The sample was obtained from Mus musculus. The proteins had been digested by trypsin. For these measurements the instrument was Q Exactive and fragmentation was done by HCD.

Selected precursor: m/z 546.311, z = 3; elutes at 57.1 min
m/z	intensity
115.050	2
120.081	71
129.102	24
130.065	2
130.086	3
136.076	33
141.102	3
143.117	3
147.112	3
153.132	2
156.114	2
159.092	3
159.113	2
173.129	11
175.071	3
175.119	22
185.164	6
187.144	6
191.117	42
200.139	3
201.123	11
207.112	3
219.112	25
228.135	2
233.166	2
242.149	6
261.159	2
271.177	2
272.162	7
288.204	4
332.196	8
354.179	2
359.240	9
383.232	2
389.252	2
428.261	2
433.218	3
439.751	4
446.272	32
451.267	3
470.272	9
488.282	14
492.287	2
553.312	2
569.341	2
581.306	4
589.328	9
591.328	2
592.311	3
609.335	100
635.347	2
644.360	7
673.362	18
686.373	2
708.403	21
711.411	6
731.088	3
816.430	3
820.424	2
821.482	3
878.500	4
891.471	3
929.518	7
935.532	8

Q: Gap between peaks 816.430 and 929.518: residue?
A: Subtraction gives 113.088, which matches the residue mass of leucine or isoleucine (L/I) (113.084).

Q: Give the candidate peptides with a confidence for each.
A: AFLQK[GG]NLVYGTIR, 0.99

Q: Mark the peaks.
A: 120.081 -> imm F, 136.076 -> imm Y, 175.119 -> y(1), 191.117 -> a(2), 200.139 -> int(NL-CO), 219.112 -> b(2), 228.135 -> int(NL), 233.166 -> int(FL-CO), 242.149 -> int(LQ), 261.159 -> int(FL), 271.177 -> y(2)-NH3, 272.162 -> int(GTI), 288.204 -> y(2), 332.196 -> b(3), 389.252 -> y(3), 428.261 -> y(4)-H2O, 446.272 -> y(4), 470.272 -> int(K[GG]NL), 569.341 -> int(K[GG]NLV), 591.328 -> y(5)-H2O, 592.311 -> y(5)-NH3, 609.335 -> y(5), 644.360 -> y(10)-H2O++, 708.403 -> y(6), 816.430 -> b(6), 821.482 -> y(7), 929.518 -> b(7), 935.532 -> y(8)